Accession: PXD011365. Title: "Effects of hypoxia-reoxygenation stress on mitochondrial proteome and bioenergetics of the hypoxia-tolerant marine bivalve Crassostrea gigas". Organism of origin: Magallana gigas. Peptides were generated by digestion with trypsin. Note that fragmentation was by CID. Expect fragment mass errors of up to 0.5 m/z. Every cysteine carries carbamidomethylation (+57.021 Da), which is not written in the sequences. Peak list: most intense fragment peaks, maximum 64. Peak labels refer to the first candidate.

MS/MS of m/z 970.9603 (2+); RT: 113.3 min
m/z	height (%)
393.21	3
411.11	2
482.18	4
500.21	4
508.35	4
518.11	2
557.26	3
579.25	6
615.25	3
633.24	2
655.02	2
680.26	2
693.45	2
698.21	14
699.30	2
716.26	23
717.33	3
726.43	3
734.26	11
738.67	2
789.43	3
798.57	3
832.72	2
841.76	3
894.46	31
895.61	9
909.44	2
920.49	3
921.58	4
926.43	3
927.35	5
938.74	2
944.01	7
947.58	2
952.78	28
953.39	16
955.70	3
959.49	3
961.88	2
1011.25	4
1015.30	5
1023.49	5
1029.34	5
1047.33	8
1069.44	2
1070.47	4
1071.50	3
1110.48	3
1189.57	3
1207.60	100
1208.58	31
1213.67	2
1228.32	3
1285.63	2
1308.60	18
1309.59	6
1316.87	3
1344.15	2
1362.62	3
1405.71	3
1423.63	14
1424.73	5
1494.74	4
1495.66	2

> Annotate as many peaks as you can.
y4 = 508.35; y5 = 579.25; y6 = 726.43; y8 = 894.46; y9 = 1023.49; y10 = 1110.48; y11 = 1207.60; y12 = 1308.60; y13 = 1423.63; y14 = 1494.74; b5 = 518.11; b6 = 633.24; b7 = 734.26; b10 = 1047.33; b13 = 1362.62; y11-H2O = 1189.57; y13-H2O = 1405.71; b5-H2O = 500.21; b6-H2O = 615.25; b7-H2O = 716.26; b10-H2O = 1029.34; precursor-H2O(2+) = 961.88; b7-H2O 13C = 717.33; y8 13C = 895.61; y11 13C = 1208.58; y12 13C = 1309.59; y13 13C = 1424.73; y14 13C = 1495.66

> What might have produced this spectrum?
* EESTADTPSEPAFAFTLK (prob. 99%)

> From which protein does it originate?
Shootin-1 (A0A8W8ISG6), residues 502 to 519 (shared; other genes: 4).

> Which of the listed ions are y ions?
y4, y5, y6, y8, y9, y10, y11, y12, y13 and y14.

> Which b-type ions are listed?
b5, b6, b7, b10 and b13.

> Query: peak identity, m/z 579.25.
mz=579.25; ion=y5; description=the last 5 residues (AFTLK), charge 1+